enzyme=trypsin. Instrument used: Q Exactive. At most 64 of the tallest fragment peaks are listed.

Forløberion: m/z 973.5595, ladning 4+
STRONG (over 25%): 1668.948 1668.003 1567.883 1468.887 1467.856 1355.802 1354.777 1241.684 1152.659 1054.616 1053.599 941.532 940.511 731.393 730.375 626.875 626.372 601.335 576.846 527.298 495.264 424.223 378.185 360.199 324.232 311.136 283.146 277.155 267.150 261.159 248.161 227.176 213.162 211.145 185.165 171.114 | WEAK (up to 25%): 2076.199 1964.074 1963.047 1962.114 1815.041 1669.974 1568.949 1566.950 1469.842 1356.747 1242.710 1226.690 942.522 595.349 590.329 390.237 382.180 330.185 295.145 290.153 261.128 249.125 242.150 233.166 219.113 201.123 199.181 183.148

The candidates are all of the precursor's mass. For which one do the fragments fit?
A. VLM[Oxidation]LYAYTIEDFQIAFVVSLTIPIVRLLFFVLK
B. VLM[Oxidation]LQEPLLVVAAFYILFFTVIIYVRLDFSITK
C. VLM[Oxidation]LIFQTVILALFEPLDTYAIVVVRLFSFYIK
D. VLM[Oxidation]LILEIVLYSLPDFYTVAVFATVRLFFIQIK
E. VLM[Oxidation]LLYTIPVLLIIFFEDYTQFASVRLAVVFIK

B
b and y ions matched to peaks: 2 for A, 17 for B, 3 for C, 2 for D and 2 for E.

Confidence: almost certain
Peaks accounted for:
185.165	a2
213.162	b2
242.150	internal-VAA
248.161	y2
360.199	b3
390.237	internal-YIL
424.223	internal-FYI
595.349	y5
601.335	b5
730.375	b6
940.511	b8
1053.599	b9
1054.616	y27+++
1152.659	b10
1241.684	y10
1354.777	y11
1467.856	y12
1566.950	y13
1668.003	y14
1815.041	y15
1962.114	y16